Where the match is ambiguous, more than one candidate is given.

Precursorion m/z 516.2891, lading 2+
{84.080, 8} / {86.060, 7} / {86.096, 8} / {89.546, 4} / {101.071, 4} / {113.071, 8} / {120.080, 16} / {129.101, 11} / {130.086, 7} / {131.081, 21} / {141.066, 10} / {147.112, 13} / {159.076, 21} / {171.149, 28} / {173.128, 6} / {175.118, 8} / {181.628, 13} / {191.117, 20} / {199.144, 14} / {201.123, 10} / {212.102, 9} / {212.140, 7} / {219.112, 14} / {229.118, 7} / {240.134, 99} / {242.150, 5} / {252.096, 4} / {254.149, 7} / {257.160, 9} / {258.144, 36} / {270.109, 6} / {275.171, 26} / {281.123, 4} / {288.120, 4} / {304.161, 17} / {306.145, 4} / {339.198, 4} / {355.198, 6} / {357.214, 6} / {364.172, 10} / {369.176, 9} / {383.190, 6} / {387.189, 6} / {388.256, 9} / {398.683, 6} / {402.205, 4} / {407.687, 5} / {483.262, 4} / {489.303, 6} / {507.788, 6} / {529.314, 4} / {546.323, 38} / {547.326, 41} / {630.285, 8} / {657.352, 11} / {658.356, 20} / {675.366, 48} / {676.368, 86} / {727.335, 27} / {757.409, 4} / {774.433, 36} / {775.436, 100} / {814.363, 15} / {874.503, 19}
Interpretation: GTVVEGTIQK
Confidence: very strong, 99%
Chemical formula: C44H78N12O16; Bonds covered: 8 of 9; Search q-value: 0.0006; Observed mass: 1030.564 Da; Residues the ladder does not order: G1-T2
Assignments: 240.134 [b3-H2O], 675.366 [y6], 546.323 [y5], 774.433 [y7], 258.144 [b3], 275.171 [y2], 131.081 [a2], 159.076 [b2], 147.112 [y1], 129.101 [y1-H2O], 657.352 [y6-H2O], 141.066 [b2-H2O], 388.256 [y3], 257.160 [y2-H2O], 86.096 [imm L/I], 84.080 [imm K-NH3], 130.086 [y1-NH3], 357.214 [b4], 270.109 [EGT-H2O internal], 387.189 [VEGT internal], 489.303 [y4], 288.120 [EGT internal], 101.071 [imm Q], 339.198 [b4-H2O], 757.409 [b8]

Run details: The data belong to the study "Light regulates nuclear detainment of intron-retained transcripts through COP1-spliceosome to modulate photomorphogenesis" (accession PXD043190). Sample species: Arabidopsis thaliana. Experimental condition: genotype: DCS2 overexpression (YFP tag); treatment: immunoprecipitation bait DCS2 (YFP tag). Proteins were cut into peptides with trypsin. Instrument used: Orbitrap Fusion. Fragmentation used: HCD.